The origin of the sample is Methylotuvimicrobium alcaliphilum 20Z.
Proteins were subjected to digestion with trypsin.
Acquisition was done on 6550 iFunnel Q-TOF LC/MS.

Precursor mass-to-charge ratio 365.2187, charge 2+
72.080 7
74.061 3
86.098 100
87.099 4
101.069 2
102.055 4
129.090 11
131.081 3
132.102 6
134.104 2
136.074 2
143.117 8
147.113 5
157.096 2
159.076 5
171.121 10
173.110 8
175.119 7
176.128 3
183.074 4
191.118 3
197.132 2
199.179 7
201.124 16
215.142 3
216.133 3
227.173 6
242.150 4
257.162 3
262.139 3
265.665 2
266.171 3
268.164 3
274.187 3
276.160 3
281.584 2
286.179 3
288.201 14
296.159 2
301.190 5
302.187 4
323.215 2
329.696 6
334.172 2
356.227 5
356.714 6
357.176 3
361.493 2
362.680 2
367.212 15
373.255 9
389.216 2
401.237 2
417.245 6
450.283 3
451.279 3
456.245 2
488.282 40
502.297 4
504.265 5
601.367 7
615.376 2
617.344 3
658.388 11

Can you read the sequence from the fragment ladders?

Precursor at m/z 365.2187 and 2+, hence neutral mass 728.423 Da.

The y ladder begins at 19.018 (water plus a proton) and is read from the C-terminus:
y1 175.119: +156.101 = R
y2 274.187: +99.068 = V
y3 373.255: +99.068 = V
y4 488.282: +115.027 = D
y5 601.367: +113.085 = L/I
y6 658.388: +57.021 = G
The gap from the last y ion to the whole peptide (MH+) is 71.04, which corresponds to A

Reading from the N-terminal end, the b series starts at a proton (1.007):
b? 242.150: +241.143 = possibly L/I + Q (order not shown)
b? 357.176: +115.026 = D
b? 456.245: +99.069 = V
Going from the last b ion to the whole peptide (MH+ minus water): 255.17 = possibly R + V (order not shown)

Matched to AGIDVVR, 728.418 Da calc. These steps cannot tell L from I.

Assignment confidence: 0.90
Fragment annotation:
72.080 → imm(V)
86.098 → imm(L/I)
101.069 → a2
175.119 → y1
242.150 → b3
257.162 → y2-NH3
274.187 → y2
301.190 → y5^2
329.696 → y6^2
356.227 → y3-NH3
357.176 → b4
373.255 → y3
456.245 → b5
488.282 → y4
601.367 → y5
658.388 → y6